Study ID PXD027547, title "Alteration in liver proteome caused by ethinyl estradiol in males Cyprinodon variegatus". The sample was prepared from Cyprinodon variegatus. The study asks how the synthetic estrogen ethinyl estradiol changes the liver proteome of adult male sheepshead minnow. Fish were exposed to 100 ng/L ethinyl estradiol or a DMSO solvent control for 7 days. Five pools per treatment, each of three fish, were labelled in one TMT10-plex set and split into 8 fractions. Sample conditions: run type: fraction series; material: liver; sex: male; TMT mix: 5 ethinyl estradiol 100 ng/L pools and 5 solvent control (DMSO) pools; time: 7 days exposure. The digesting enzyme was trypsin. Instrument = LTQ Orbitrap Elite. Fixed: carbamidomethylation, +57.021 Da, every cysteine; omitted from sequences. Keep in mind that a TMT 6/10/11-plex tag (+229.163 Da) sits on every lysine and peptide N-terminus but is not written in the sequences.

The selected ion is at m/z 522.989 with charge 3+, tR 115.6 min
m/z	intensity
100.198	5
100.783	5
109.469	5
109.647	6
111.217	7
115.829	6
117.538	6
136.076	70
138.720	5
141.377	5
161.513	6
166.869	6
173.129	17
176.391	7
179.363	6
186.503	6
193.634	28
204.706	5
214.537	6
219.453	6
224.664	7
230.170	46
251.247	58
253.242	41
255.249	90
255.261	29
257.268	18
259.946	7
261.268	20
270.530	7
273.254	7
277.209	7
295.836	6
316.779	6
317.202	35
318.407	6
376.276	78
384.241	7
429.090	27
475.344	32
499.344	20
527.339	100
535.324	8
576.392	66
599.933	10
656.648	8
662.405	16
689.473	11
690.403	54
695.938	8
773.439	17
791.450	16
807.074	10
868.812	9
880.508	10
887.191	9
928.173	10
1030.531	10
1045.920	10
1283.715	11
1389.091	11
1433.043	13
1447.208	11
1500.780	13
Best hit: SPLYTSITVK 0.99
PTMs: only the fixed ones
Cleavages seen: 8 of 9
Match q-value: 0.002
Protein match: UDP-glucuronosyltransferase (A0A3Q2CS43)
Residues: 74-83
Observed mass: 1565.945 Da
Annotated peaks: immonium Y at 136.076, whole tag at 230.170, b1 at 317.202, y1 at 376.276, y2 at 475.344, a3 at 499.344, b3 at 527.339, y3 at 576.392, a4 at 662.405, y4 at 689.473, b4 at 690.403, b5-H2O at 773.439, b5 at 791.450